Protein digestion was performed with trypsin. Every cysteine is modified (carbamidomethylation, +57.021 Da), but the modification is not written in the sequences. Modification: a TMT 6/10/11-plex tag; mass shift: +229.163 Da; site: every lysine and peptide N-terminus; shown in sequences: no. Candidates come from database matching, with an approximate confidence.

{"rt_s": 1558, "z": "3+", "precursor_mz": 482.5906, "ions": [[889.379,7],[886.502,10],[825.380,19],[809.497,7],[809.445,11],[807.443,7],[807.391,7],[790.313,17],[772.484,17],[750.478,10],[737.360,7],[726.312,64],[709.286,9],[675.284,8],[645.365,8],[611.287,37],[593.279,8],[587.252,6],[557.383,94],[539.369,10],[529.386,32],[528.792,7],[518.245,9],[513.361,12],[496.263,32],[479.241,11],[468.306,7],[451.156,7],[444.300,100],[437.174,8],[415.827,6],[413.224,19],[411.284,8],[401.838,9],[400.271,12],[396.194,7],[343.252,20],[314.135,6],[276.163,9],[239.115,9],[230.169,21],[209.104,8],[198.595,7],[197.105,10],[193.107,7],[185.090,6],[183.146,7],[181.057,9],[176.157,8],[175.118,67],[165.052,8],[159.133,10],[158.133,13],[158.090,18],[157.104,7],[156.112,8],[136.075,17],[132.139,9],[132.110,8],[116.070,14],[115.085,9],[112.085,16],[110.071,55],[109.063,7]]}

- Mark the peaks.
  175.118: y1; 276.163: y2; 413.224: y3; 675.284: y5; 790.313: y6; 889.379: y7; 343.252: b1; 444.300: b2; 557.383: b3; 886.502: b6; 158.090: y1-NH3; 396.194: y3-NH3; 496.263: y4-CH4SO; 611.287: y5-CH4SO; 726.312: y6-CH4SO; 825.380: y7-CH4SO; 539.369: b3-H2O; 529.386: a3; 239.115: int(HT); 110.071: Imm-H; 112.085: Imm-R-NH3; 230.169: intact tag

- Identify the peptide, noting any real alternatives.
  LTIVDDM[Oxidation]HTR (prob. 0.99)

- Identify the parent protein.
  Cytokinin riboside 5'-monophosphate phosphoribohydrolase (HaLaN_22026, A0A699ZQR8, Haematococcus lacustris), residues 89 to 98.

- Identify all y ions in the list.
  y1, y2, y3, y5, y6 and y7.

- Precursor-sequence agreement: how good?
  m/z (calc) = 482.5922; error = -3.3 ppm.

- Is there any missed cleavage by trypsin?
  No missed sites.